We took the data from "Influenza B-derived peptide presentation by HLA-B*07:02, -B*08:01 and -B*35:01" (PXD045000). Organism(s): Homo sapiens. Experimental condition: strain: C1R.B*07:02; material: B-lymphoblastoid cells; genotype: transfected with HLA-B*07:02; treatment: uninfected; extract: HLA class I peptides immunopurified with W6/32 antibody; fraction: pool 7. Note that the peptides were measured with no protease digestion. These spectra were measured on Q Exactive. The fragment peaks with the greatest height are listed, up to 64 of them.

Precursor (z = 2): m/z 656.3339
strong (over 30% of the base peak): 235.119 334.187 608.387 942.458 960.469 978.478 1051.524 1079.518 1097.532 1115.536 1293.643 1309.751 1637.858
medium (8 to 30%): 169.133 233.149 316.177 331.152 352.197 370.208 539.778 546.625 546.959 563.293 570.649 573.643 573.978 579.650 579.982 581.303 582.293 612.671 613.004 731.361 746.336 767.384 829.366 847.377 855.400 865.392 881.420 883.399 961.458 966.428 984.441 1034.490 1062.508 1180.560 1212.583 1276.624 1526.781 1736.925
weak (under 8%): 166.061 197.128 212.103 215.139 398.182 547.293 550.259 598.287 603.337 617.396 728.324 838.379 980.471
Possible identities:
* VPHPNWPNHTL (0.99)
Modified residues: none; Calculated mass: 1310.6520 Da; Matched intensity: 60%; Bond coverage: 9 of 10; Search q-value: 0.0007; From protein: Guanylate-binding protein 5 (GBP5, Q96PP8); Observed mass: 1310.653 Da; Residues whose order the peaks leave open: P7-N8
Marked peaks: 169.133 (a2); 197.128 (b2); 212.103 (internal PN); 215.139 (y2-H2O); 233.149 (y2); 235.119 (internal PH); 316.177 (b3-H2O); 334.187 (b3); 352.197 (y3-H2O); 370.208 (y3); 398.182 (internal PNW); 563.293 (y5-H2O); 581.303 (y5); 598.287 (y10-NH3 2+); 731.361 (b6); 746.336 (internal PNWPNH); 767.384 (y6); 881.420 (y7); 942.458 (b8); 960.469 (y8-H2O); 961.458 (y8-NH3); 978.478 (y8); 1051.524 (a9); 1079.518 (b9); 1097.532 (y9-H2O); 1115.536 (y9); 1180.560 (b10); 1212.583 (y10)